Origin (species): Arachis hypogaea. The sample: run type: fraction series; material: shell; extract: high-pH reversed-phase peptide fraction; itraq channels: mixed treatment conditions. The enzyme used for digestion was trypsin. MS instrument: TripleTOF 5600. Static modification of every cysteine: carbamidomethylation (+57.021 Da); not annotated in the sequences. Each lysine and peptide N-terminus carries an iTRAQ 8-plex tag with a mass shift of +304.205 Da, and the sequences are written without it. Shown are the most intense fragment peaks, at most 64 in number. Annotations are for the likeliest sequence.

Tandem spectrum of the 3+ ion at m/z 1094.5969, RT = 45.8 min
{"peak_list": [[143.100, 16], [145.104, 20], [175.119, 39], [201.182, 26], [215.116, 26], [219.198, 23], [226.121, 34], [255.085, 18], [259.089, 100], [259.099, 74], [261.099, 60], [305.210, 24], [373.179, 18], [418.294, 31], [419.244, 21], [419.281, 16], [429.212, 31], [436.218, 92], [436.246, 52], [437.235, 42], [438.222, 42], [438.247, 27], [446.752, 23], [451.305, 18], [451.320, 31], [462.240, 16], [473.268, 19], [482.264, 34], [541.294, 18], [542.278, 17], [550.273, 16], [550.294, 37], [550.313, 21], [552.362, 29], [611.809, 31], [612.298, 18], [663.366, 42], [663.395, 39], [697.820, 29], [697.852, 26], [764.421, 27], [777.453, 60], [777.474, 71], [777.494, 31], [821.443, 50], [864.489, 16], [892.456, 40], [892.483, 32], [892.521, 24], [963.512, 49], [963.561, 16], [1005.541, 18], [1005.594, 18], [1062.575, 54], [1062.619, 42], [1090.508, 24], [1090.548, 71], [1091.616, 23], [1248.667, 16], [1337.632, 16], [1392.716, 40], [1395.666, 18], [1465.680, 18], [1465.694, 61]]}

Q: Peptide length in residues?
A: 27 residues in total.

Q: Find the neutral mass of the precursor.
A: 3280.769 Da, calculated as (m/z − 1.00728) × 3.

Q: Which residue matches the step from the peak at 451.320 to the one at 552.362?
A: Gap of 101.042 observed, consistent with residue mass 101.048 for threonine (T).

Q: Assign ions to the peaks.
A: 305.210 -> intact tag, 451.320 -> y1, 550.294 -> b2, 552.362 -> y2, 663.366 -> b3, 663.395 -> y3-NH3, 764.421 -> b4, 777.474 -> y4, 821.443 -> b5, 864.489 -> a6, 892.483 -> b6, 963.512 -> b7, 1062.575 -> y7, 1248.667 -> y9, 1337.632 -> b10, 1392.716 -> y11, 1465.694 -> b12

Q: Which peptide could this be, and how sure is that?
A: NMITGAAQMDGAILVVSGADGPMPQTK, probability 99%

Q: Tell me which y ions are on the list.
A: y1, y2, y4, y7, y9 and y11.

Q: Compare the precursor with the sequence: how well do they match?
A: The m/z calculates to 1094.5766, so the error is +18.6 ppm.

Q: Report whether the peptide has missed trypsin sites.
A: Zero.

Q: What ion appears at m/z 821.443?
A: m/z 821.443: b5, the first 5 residues (NMITG), charge 1+.